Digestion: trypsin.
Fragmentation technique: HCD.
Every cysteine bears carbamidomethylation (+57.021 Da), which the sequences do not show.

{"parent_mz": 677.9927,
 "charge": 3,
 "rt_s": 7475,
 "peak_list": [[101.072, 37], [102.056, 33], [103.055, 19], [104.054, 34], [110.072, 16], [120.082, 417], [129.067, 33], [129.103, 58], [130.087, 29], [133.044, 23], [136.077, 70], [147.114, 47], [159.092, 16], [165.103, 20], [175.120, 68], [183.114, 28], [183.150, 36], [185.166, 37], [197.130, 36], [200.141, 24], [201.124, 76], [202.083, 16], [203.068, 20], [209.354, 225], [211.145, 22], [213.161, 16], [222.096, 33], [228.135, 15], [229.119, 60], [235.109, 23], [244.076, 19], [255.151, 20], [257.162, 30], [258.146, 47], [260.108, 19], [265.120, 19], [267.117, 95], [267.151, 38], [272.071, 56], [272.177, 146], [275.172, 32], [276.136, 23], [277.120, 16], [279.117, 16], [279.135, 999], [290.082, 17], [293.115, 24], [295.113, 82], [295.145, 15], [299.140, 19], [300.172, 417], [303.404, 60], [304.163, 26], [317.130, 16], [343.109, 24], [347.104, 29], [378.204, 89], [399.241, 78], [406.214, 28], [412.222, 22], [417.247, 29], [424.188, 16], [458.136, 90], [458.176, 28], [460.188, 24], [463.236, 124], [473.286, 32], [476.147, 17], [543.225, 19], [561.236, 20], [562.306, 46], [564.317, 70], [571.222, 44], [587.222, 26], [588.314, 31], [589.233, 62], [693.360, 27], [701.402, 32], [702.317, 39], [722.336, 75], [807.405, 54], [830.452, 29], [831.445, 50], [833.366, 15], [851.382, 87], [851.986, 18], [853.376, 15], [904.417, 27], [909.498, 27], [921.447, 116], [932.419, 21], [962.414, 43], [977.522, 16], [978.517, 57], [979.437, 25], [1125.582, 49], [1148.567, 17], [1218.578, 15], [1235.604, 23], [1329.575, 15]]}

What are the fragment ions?
102.056: imm(E) | 104.054: imm(M) | 120.082: imm(F) | 136.077: imm(Y) | 175.120: y1 | 267.117: a2 | 295.113: b2 | 304.163: y2 | 399.241: y3-H2O | 412.222: internal PLSN | 417.247: y3 | 458.176: b3 | 564.317: y4 | 587.222: b4 | 693.360: y5 | 807.405: y6 | 904.417: y7-NH3 | 921.447: y7 | 1148.567: y9 | 1218.578: y10-NH3 | 1235.604: y10

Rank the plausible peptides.
* MYYEPLSNINNEFIER - 99%
Likely interfering peptide: ECADLISDFQECVGMQK/3 at m/z 677.30, with 147.114: y1 | 275.172: y2 | 290.082: b2 | 406.214: y3 | 463.236: y4 | 476.147: b4 | 562.306: y5 | 589.233: b5 | 702.317: b6 | 722.336: y6 | 851.382: y7 | 979.437: y8